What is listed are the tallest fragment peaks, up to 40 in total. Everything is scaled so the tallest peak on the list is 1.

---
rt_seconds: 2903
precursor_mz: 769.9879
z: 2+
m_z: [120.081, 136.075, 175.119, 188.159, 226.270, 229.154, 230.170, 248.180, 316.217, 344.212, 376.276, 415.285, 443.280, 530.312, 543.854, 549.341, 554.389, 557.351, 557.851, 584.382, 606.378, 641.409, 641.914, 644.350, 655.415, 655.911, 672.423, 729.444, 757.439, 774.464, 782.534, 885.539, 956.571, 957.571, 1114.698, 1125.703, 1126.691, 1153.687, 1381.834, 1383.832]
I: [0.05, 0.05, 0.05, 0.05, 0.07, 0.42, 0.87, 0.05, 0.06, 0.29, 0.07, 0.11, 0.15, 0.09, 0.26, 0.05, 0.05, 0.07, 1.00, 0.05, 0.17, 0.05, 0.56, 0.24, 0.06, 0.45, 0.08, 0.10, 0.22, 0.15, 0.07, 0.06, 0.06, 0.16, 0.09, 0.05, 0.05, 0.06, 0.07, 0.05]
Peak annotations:
229.154: y2
230.170: intact tag
316.217: a1
344.212: b1
415.285: a2
443.280: b2
530.312: b3
549.341: b6-NH3++
554.389: int. K(tmt)PV
557.851: b6++
606.378: b7++
644.350: b4
655.911: b8++
672.423: int. SNLK(tmt)
729.444: a5
757.439: b5
782.534: y5
1114.698: b6
Peptide candidates: {"(tmt)-NVSNLK(tmt)PVPL": "99%"}
Mods: a TMT 6/10/11-plex tag on the N-terminus and a TMT 6/10/11-plex tag on K6 | Chemical formula: C65[13C]8H125N15[15N]2O18 | Error: +1.0 ppm | Share of listed intensity explained: 68% | Backbone bonds with an ion: 8 of 9 | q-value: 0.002

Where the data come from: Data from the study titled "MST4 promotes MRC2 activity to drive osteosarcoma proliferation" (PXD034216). Organism(s): Homo sapiens. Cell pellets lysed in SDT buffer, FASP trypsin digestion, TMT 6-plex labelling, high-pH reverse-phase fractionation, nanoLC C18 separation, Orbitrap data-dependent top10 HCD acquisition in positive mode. Sample details: strain: SaOS-2; material: osteosarcoma cells; tmt mix: MST4 overexpression and empty vector control, three replicates each. Cleavage enzyme: trypsin. Which instrument and fragmentation? Orbitrap Fusion and HCD.